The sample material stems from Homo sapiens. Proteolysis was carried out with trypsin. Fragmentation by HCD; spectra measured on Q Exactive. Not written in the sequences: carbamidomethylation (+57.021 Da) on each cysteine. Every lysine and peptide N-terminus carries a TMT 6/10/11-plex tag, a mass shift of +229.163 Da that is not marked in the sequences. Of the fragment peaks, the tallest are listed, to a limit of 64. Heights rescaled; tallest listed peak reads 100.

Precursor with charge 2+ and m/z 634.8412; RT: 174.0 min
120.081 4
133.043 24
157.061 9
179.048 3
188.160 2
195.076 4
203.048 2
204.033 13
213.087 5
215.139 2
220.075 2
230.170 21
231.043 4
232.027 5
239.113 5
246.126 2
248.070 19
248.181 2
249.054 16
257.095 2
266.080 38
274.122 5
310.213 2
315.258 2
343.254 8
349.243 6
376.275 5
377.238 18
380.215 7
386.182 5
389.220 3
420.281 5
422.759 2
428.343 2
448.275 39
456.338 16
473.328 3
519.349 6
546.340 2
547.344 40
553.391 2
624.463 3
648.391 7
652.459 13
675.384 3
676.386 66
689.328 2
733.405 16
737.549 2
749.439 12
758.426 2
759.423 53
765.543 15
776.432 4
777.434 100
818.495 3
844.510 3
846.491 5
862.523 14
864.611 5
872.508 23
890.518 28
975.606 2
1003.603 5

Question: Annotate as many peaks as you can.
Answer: 266.080 is y2 +CS; 377.238 is b1 +F; 448.275 is b2 +A; 547.344 is b3 +V; 676.386 is b4 +E; 777.434 is b5 +T; 890.518 is b6 +L; 1003.603 is b7 +I; 248.070 is y2-H2O; 759.423 is b5-H2O; 872.508 is b6-H2O; 349.243 is a1; 420.281 is a2; 519.349 is a3; 648.391 is a4; 749.439 is a5; 862.523 is a6; 975.606 is a7; 215.139 is TL internal; 246.126 is IC-CO internal; 274.122 is IC internal; 120.081 is imm. F; 133.043 is imm. C(cam); 230.170 is cleaved tag

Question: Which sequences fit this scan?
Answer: FAVETLICS
Probability correct: 99%

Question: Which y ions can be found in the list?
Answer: y2.